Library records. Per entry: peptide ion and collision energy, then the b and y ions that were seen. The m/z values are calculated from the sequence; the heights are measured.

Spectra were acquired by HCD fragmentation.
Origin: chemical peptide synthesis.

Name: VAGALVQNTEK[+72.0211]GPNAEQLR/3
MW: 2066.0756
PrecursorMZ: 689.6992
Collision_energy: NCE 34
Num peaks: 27
171.113 12 b2
175.119 27 y1
228.134 21 b3
288.203 7 y2
299.171 14 b4
412.255 25 b5
414.222 19 y7 2+
416.262 12 y3
442.733 2 y8 2+
511.324 10 b6
542.791 6 y9 2+
545.304 19 y4
607.312 1 y10 2+
616.341 25 y5
639.382 5 b7
730.384 22 y6
753.425 4 b8
827.437 54 y7
854.473 3 b9
884.458 100 y8
983.516 4 b10
984.511 2 y18 2+
1084.575 36 y9
1213.617 10 y10
1314.665 4 y11
1428.708 6 y12
1556.766 2 y13

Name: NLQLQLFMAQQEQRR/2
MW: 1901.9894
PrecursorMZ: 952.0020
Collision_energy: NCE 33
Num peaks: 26
175.119 73 y1
228.134 39 b2
331.220 5 y2
356.193 100 b3
459.279 37 y3
469.277 39 b4
523.762 5 y8 2+
588.321 5 y4
597.336 20 b5
653.838 15 y10 2+
710.420 24 b6
716.380 5 y5
717.867 20 y11 2+
774.409 27 y12 2+
838.438 32 y13 2+
844.438 7 y6
857.488 12 b7
894.981 15 y14 2+
915.476 12 y7
988.528 5 b8
1046.516 10 y8
1193.584 27 y9
1306.668 15 y10
1434.727 12 y11
1547.811 10 y12
1728.885 17 b14

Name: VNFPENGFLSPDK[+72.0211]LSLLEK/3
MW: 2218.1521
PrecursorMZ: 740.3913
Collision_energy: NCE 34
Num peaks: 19
147.113 39 y1
214.119 75 b2
276.155 20 y2
361.187 15 b3
389.239 18 y3
502.324 14 y4
557.821 96 y9 2+
587.282 5 b5
589.356 55 y5
601.337 8 y10 2+
702.440 33 y6
758.347 26 b7
902.556 25 y7
905.415 19 b8
1003.528 4 y17 2+
1017.583 34 y8
1114.635 100 y9
1201.667 48 y10
1314.751 8 y11

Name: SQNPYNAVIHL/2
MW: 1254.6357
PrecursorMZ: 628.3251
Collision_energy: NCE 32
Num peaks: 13
132.102 2 y1
216.098 100 b2
269.161 49 y2
330.141 21 b3
382.245 22 y3
463.758 18 y8 2+
481.313 12 y4
520.780 5 y9 2+
552.350 13 y5
666.393 20 y6
829.457 13 y7
926.509 65 y8
1040.552 33 y9

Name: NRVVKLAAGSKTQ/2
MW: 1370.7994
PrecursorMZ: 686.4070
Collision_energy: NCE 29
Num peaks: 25
147.076 6 y1
248.124 15 y2
271.151 5 b2
370.220 3 b3
376.219 11 y3
452.267 1 y9 2+
463.251 6 y4
469.288 12 b4
498.801 3 b10 2+
520.273 10 y5
562.849 100 b11 2+
591.310 6 y6
597.383 9 b5
613.372 85 b12 2+
662.347 11 y7
710.467 11 b6
775.431 5 y8
781.504 12 b7
852.541 14 b8
903.526 4 y9
909.563 10 b9
996.595 9 b10
1101.663 3 y11
1124.690 15 b11
1225.738 2 b12